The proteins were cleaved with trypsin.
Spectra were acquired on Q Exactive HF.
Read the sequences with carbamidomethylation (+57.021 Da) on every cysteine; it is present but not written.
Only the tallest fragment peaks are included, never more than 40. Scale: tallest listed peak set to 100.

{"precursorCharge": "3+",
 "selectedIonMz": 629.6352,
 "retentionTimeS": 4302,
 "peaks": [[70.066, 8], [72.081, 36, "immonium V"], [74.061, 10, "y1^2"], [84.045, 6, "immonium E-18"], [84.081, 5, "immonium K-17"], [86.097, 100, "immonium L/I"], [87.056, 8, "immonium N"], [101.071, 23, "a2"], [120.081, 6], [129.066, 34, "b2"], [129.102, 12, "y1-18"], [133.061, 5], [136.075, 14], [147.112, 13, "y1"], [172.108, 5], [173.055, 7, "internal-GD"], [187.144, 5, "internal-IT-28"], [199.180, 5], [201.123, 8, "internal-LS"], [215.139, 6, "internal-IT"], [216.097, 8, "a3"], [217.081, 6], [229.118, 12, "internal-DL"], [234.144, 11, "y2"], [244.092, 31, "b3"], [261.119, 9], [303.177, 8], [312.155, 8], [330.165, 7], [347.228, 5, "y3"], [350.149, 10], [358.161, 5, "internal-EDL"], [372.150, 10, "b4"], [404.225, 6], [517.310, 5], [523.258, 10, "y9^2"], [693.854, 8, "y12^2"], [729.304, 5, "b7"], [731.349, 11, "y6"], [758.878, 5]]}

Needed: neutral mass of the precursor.
1885.884 Da, the result of (m/z minus 1.00728) times 3.

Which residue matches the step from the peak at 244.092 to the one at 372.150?
A gap of 128.058 fits glutamine (Q), residue mass 128.059.

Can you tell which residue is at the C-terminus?
Lysine, symbol K.

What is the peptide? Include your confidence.
* AGDQEDLITNVSCHLSK (prob. 0.99)